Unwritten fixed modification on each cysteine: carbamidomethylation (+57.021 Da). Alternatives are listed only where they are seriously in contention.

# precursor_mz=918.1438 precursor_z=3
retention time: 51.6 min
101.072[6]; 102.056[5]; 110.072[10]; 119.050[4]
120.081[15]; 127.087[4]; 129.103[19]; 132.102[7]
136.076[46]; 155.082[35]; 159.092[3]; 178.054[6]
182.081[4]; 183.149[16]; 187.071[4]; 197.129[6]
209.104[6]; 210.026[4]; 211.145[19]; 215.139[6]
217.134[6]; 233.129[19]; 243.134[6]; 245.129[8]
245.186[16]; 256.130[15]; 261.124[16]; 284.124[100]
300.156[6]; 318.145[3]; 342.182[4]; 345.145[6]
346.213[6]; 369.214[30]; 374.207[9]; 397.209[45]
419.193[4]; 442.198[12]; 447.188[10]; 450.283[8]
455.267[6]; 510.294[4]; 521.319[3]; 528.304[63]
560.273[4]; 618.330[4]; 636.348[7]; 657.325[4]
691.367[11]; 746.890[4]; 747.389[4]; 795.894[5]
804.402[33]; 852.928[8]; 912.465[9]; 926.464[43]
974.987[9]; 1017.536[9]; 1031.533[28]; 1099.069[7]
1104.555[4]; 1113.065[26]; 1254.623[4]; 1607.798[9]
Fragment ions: Q immonium (101.07), E immonium (102.06), H immonium (110.07), F immonium (120.08), int PG-CO (127.09), y1 (132.10), Y immonium (136.08), int PG (155.08), int PL-CO (183.15), int AD (187.07), int AH (209.10), int PL (211.15), int EI-CO (215.14), b4-NH3(2+) (217.13), int YP-CO (233.13), int EI (243.13), int PF (245.13), y2 (245.19), int YP (261.12), int PGE (284.12), int GEI (300.16), int YPG (318.15), int PFP (342.18), int PLY (374.21), int PGEI (397.21), int YPGE (447.19), b4 (450.28), int PFPL (455.27), y5-H2O (510.29), b5 (521.32), y5 (528.30), int PFPLY (618.33), b6 (636.35), int PLYPGE (657.33), y6 (691.37), b13(2+) (746.89), b13(2+) M+1 (747.39), b14-NH3(2+) (795.89), b14(2+) (804.40), b15(2+) (852.93), precursor-NH3(3+) (912.47), b16(2+) (926.46), b17(2+) (974.99), b18(2+) (1031.53), b19-NH3(2+) (1104.56), b19(2+) (1113.07), b22(2+) (1254.62), b14 (1607.80)
Matches:
1. KLAHADQEIRMAQDPFPLYPGEIL | firm
PTMs: none; Elemental formula: C125H194N32O36S; Calculated monoisotopic mass: 2751.4054 Da; Cleavages seen: 12 of 23; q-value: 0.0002; Observed mass: 2751.410 Da

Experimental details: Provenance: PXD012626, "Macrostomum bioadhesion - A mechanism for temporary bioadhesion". The sample material stems from Macrostomum lignano. The enzyme used for digestion was Lys-N. Mass spectrometer Q Exactive, fragmentation HCD.